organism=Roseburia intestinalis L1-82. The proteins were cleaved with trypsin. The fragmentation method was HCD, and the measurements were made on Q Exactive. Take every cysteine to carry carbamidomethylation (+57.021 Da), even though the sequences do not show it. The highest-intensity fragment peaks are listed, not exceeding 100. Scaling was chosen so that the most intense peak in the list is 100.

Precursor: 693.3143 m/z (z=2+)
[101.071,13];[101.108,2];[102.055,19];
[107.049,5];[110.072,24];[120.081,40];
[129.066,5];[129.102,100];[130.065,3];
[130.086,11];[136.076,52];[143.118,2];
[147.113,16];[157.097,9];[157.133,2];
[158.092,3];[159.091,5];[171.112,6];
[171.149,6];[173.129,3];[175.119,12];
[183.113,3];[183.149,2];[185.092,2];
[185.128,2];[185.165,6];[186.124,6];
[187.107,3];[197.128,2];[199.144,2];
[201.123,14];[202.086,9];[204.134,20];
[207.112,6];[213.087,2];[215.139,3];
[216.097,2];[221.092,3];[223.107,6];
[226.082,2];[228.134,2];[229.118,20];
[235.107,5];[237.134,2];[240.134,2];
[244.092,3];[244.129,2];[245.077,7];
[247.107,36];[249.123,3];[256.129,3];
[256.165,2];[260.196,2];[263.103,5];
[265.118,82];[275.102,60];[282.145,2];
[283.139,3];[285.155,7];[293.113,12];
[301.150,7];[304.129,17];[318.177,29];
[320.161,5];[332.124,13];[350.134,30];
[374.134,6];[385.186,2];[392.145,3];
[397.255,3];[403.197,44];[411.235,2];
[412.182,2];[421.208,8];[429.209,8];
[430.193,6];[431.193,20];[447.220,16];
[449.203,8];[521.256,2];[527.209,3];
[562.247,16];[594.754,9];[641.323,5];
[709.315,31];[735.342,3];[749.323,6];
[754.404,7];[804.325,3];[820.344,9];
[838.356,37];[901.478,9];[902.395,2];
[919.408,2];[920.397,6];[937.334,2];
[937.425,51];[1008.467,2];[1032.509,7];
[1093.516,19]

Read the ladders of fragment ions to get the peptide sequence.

The precursor sits at m/z 693.3143 with charge 2+, so the neutral mass is 1384.614 Da.

The y ions, taken from the C-terminus, build up from water plus a proton (19.018):
y1 147.113: +128.095 = K
y2 204.134: +57.021 = G
y3 318.177: +114.043 = N
y4 447.220: +129.043 = E
y5 562.247: +115.027 = D
y6 709.315: +147.068 = F
y7 838.356: +129.041 = E
y8 937.425: +99.069 = V
y(n) 1093.516: +156.091 = a gap (could be R, or G + V, in either order)
Difference between MH+ and the last y ion: 292.11 = a gap (could be E + Y, in either order)

b series, read from the N-terminus, beginning at a proton (1.007):
b2 293.113: +292.106 = a gap (could be E + Y, in either order)
b3 350.134: +57.021 = G
b4 449.203: +99.069 = V

These steps get as far as <292.106>GVVEFDENGK, leaving the gaps open.

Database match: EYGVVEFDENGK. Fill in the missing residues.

292.106: EY, 292.106 by calculation
Calculated mass 1384.615 Da; observed 1384.614 Da.

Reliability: 99%
Assignments:
147.113: y1
204.134: y2
318.177: y3
447.220: y4
562.247: y5
709.315: y6
838.356: y7
937.425: y8
1093.516: y10
293.113: b2
350.134: b3
449.203: b4
129.102: y1-H2O
130.086: y1-NH3
186.124: y2-H2O
187.107: y2-NH3
301.150: y3-NH3
429.209: y4-H2O
430.193: y4-NH3
820.344: y7-H2O
919.408: y8-H2O
920.397: y8-NH3
275.102: b2-H2O
332.124: b3-H2O
431.193: b4-H2O
102.055: a1
265.118: a2
421.208: a4
157.097: int(GV)
171.149: int(VV-CO)
199.144: int(VV)
201.123: int(VE-CO)
216.097: int(EN-CO)
221.092: int(YG)
226.082: int(EN-H2O)
229.118: int(VE)
235.107: int(FD-CO)
244.092: int(EN)
245.077: int(DE)
256.165: int(GVV)
263.103: int(FD)
320.161: int(YGV)
374.134: int(EFD-H2O)
392.145: int(EFD)
101.108: imm(K)
120.081: imm(F)
136.076: imm(Y)